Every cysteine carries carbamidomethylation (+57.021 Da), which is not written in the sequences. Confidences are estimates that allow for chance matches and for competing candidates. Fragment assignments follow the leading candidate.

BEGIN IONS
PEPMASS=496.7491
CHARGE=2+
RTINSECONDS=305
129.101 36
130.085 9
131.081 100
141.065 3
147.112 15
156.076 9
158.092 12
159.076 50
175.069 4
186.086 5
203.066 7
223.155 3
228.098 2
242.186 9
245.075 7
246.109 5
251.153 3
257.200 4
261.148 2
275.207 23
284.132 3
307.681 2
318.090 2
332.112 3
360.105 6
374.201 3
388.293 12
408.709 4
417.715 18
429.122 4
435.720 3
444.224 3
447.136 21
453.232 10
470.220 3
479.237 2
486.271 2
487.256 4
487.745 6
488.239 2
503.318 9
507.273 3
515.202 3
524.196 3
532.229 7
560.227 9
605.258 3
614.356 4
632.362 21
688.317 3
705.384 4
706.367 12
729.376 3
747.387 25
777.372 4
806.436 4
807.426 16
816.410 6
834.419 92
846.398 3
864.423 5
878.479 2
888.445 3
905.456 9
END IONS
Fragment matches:
y1-H2O+: 129.101
y1-NH3+: 130.085
a2+: 131.081
b2-H2O+: 141.065
y1+: 147.112
b2+: 159.076
internal-SD: 203.066
b3-H2O+: 228.098
internal-LK: 242.186
internal-DE: 245.075
b3+: 246.109
y2+: 275.207
y5-H2O++: 307.681
internal-DED: 360.105
y6++: 374.201
y3+: 388.293
y7-H2O++: 408.709
y7++: 417.715
y8-H2O++: 444.224
internal-SDED: 447.136
y8++: 453.232
precursor-H2O++: 487.745
precursor-NH3++: 488.239
y4+: 503.318
y5-H2O+: 614.356
y5+: 632.362
y6-H2O+: 729.376
y6+: 747.387
y7-H2O+: 816.410
y7+: 834.419
y8+: 905.456
Top hit: SASDEDLKK
Match probability: 99%
Modified residues: none; Chemical formula: C40H69N11O18; Backbone bonds with an ion: 8 of 8; Source protein: DnaJ homolog subfamily B member 12 (Dnajb12, Q9QYI4); Organism: Mus musculus

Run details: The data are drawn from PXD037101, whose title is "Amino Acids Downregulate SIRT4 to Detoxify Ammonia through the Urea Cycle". Species: Mus musculus. Conditions of this sample: material: liver; extract: carbamyl-lysine peptide immunoenrichment. The peptides result from digestion with trypsin. Spectra were acquired by HCD fragmentation; the instrument was Orbitrap Fusion Lumos.